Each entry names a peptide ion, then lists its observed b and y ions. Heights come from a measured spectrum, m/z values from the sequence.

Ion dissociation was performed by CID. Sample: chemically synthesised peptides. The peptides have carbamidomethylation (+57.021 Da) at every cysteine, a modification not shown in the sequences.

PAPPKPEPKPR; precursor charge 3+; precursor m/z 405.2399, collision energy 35
169.097 [99] b2
175.119 [2] y1
246.152 [1] b5(2+)
249.163 [84] y4(2+)
266.150 [12] b3
272.172 [12] y2
294.679 [1] b6(2+)
359.200 [17] b7(2+)
362.211 [40] y6(2+)
363.203 [4] b4
400.267 [1] y3
426.259 [23] y7(2+)
471.774 [1] b9(2+)
474.785 [100] y8(2+)
491.298 [3] b5
497.319 [46] y4
588.350 [1] b6
626.362 [2] y5
717.393 [10] b7
723.415 [20] y6
851.510 [1] y7
948.562 [2] y8

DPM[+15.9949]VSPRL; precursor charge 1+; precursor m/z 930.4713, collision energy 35
288.203 [1] y2
360.122 [1] b3
385.256 [1] y3
459.191 [1] b4
472.288 [1] y4
546.223 [1] b5
571.356 [1] y5
643.276 [1] b6
718.392 [1] y6
799.377 [1] b7
815.444 [100] y7

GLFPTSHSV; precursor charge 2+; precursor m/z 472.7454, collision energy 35
171.113 [6] b2
205.118 [1] y2
215.108 [1] y4(2+)
265.632 [1] y5(2+)
314.158 [10] y6(2+)
318.181 [35] b3
342.177 [1] y3
370.690 [1] b7(2+)
387.693 [95] y7(2+)
414.206 [5] b8(2+)
415.234 [2] b4
429.209 [2] y4
444.235 [6] y8(2+)
516.282 [1] b5
530.257 [2] y5
603.314 [1] b6
627.310 [100] y6
740.373 [1] b7
774.378 [17] y7
827.405 [1] b8

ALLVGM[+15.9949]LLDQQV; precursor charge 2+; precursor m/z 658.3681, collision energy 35
185.128 [1] b2
246.145 [10] y2
298.213 [24] b3
374.203 [7] y3
397.281 [28] b4
454.302 [5] b5
489.230 [43] y4
601.338 [45] b6
602.314 [32] y5
714.422 [36] b7
715.398 [42] y6
827.506 [100] b8
862.434 [3] y7
919.455 [56] y8
942.533 [27] b9
1018.524 [22] y9
1070.591 [25] b10
1131.608 [1] y10
1198.650 [9] b11
1244.692 [1] y11

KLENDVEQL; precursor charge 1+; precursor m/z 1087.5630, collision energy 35
371.229 [5] b3
389.203 [2] y3
485.272 [5] b4
488.271 [1] y4
600.299 [33] b5
603.298 [1] y5
699.367 [54] b6
717.341 [6] y6
828.410 [91] b7
846.384 [5] y7
956.468 [100] b8
959.468 [8] y8

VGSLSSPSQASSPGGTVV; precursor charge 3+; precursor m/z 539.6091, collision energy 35
157.097 [3] b2
217.155 [4] y2
244.129 [9] b3
318.202 [4] y3
357.213 [21] b4
375.224 [4] y4
432.245 [13] y5
444.245 [17] b5
529.298 [47] y6
531.277 [100] b6
616.330 [6] y7
628.330 [6] b7
703.362 [13] y8
715.362 [10] b8
774.399 [9] y9
843.421 [4] b9
902.458 [4] y10
914.458 [4] b10
1001.490 [2] b11
1185.575 [1] b13

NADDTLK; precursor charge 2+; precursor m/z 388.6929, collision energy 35
147.113 [53] y1
186.087 [2] b2
260.197 [41] y2
296.153 [3] y5(2+)
301.114 [5] b3
331.671 [26] y6(2+)
361.245 [35] y3
476.271 [7] y4
517.189 [100] b5
591.298 [2] y5
630.273 [27] b6
662.336 [32] y6

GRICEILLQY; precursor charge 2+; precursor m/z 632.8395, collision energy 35
182.081 [2] y1
214.130 [1] b2
310.140 [26] y2
327.214 [1] b3
365.189 [1] b6(2+)
421.731 [13] b7(2+)
423.224 [18] y3
478.273 [79] b8(2+)
487.245 [5] b4
536.308 [14] y4
542.303 [100] b9(2+)
604.329 [9] y9(2+)
616.287 [7] b5
649.392 [2] y5
729.371 [32] b6
778.435 [1] y6
842.455 [54] b7
938.465 [1] y7
955.539 [61] b8
1051.549 [1] y8
1083.598 [11] b9

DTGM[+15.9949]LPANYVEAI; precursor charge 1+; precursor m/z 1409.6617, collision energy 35
421.139 [1] b4
431.250 [1] y4
534.223 [4] b5
594.313 [1] y5
631.276 [3] b6
702.313 [12] b7
708.356 [2] y6
779.393 [3] y7
816.356 [16] b8
876.446 [100] y8
979.419 [44] b9
989.530 [21] y9
1078.487 [58] b10
1136.566 [2] y10
1193.587 [6] y11
1207.530 [29] b11
1278.567 [49] b12
1294.635 [3] y12

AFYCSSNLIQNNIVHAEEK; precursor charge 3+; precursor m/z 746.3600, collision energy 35
219.113 [2] b2
238.621 [1] y4(2+)
276.155 [1] y2
307.151 [1] y5(2+)
356.685 [1] y6(2+)
382.176 [3] b3
413.227 [1] y7(2+)
470.248 [1] y8(2+)
476.235 [1] y4
527.270 [2] y9(2+)
542.207 [3] b4
591.299 [4] y10(2+)
613.294 [3] y5
629.239 [3] b5
647.841 [3] y11(2+)
704.383 [3] y12(2+)
712.362 [2] y6
761.405 [5] y13(2+)
804.921 [9] y14(2+)
825.446 [1] y7
848.437 [43] y15(2+)
881.422 [1] b15(2+)
916.941 [1] b16(2+)
928.452 [55] y16(2+)
939.489 [1] y8
943.398 [2] b8
981.462 [3] b17(2+)
1009.984 [100] y17(2+)
1045.984 [2] b18(2+)
1053.532 [1] y9
1056.482 [1] b9
1083.518 [1] y18(2+)
1181.591 [1] y10
1184.541 [1] b10
1294.675 [1] y11
1298.583 [1] b11
1407.759 [1] y12
1525.710 [1] b13

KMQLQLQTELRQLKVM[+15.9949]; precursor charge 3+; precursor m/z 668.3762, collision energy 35
197.112 [1] y3(2+)
251.146 [1] b4(2+)
260.143 [5] b2
265.122 [8] y2
315.176 [1] b5(2+)
317.683 [1] y5(2+)
388.201 [2] b3
393.217 [6] y3
395.734 [1] y6(2+)
435.747 [1] b7(2+)
452.276 [26] y7(2+)
486.271 [2] b8(2+)
501.285 [6] b4
506.301 [3] y4
516.797 [2] y8(2+)
567.321 [7] y9(2+)
607.334 [17] b10(2+)
629.344 [7] b5
631.350 [10] y10(2+)
634.359 [2] y5
685.385 [5] b11(2+)
687.892 [16] y11(2+)
742.428 [8] b6
749.414 [5] b12(2+)
751.922 [28] y12(2+)
790.460 [12] y6
805.956 [26] b13(2+)
808.464 [47] y13(2+)
870.003 [56] b14(2+)
870.487 [56] b7
872.493 [62] y14(2+)
903.544 [3] y7
919.538 [28] b15(2+)
938.013 [100] y15(2+)
971.534 [1] b8
1032.587 [1] y8
1100.577 [7] b9
1133.635 [3] y9
1213.661 [1] b10
1261.693 [2] y10
1369.762 [1] b11
1374.777 [1] y11
1497.821 [1] b12
1502.836 [1] y12
1610.905 [1] b13
1615.920 [1] y13

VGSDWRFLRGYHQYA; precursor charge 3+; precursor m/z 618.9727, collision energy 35
244.129 [1] b3
253.118 [5] y2
341.153 [4] y5(2+)
351.172 [1] b6(2+)
359.156 [13] b4
369.664 [1] y6(2+)
381.177 [2] y3
447.714 [1] y7(2+)
481.248 [2] b8(2+)
504.257 [15] y8(2+)
518.236 [100] y4
559.299 [10] b9(2+)
577.791 [6] y9(2+)
587.809 [6] b10(2+)
655.841 [3] y10(2+)
669.341 [4] b11(2+)
681.299 [2] y5
701.337 [3] b6
737.871 [64] b12(2+)
738.321 [64] y6
748.881 [44] y11(2+)
801.900 [57] b13(2+)
806.394 [4] y12(2+)
848.405 [2] b7
849.910 [4] y13(2+)
878.421 [12] y14(2+)
883.432 [5] b14(2+)
894.422 [1] y7
961.489 [57] b8
1007.506 [1] y8
1117.590 [1] b9
1154.574 [1] y9
1337.675 [1] b11
1474.734 [1] b12

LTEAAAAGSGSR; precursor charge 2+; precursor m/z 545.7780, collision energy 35
175.119 [2] y1
215.139 [7] b2
262.151 [5] y2
303.154 [1] y7(2+)
319.172 [19] y3
338.672 [1] y8(2+)
344.182 [3] b3
374.191 [1] y9(2+)
406.204 [22] y4
415.219 [13] b4
438.712 [9] y10(2+)
463.226 [100] y5
486.256 [26] b5
489.236 [3] y11(2+)
534.263 [51] y6
557.293 [15] b6
605.300 [58] y7
628.330 [51] b7
676.337 [30] y8
685.352 [15] b8
747.374 [18] y9
772.384 [14] b9
829.405 [3] b10
876.417 [25] y10
916.437 [3] b11
977.465 [1] y11